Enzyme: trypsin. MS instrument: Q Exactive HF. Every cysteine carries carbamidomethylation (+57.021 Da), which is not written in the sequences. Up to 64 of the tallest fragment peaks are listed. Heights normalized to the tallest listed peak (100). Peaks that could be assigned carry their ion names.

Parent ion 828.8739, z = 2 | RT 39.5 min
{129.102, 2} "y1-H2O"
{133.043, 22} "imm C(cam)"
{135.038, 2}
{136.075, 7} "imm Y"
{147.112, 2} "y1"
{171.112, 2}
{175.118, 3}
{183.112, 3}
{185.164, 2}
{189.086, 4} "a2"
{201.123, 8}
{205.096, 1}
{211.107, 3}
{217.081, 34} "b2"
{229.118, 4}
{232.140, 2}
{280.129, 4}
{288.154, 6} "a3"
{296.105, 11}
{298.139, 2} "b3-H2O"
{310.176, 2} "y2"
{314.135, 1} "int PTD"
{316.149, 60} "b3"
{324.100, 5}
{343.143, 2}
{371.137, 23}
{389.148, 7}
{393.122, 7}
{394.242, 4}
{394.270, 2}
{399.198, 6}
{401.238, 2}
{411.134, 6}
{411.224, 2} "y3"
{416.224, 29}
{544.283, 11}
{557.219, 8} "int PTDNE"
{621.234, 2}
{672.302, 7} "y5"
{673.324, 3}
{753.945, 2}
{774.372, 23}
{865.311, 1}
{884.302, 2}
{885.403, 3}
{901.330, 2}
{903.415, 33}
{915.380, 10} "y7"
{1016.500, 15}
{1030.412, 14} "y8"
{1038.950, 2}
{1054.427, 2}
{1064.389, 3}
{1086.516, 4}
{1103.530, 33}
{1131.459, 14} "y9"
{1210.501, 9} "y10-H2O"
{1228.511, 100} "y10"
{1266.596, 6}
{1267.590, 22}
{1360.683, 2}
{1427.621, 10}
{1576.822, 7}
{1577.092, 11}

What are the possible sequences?
TDVIPTDNECTTYK
ID confidence: 99%
Looks chimeric with: EVCYSIETEQPSGR (2+), giving 175.118 (y1) | 229.118 (b2) | 232.140 (y2) | 389.148 (b3) | 416.224 (y4) | 544.283 (y5) | 673.324 (y6) | 774.372 (y7) | 903.415 (y8) | 1016.500 (y9) | 1103.530 (y10) | 1266.596 (y11)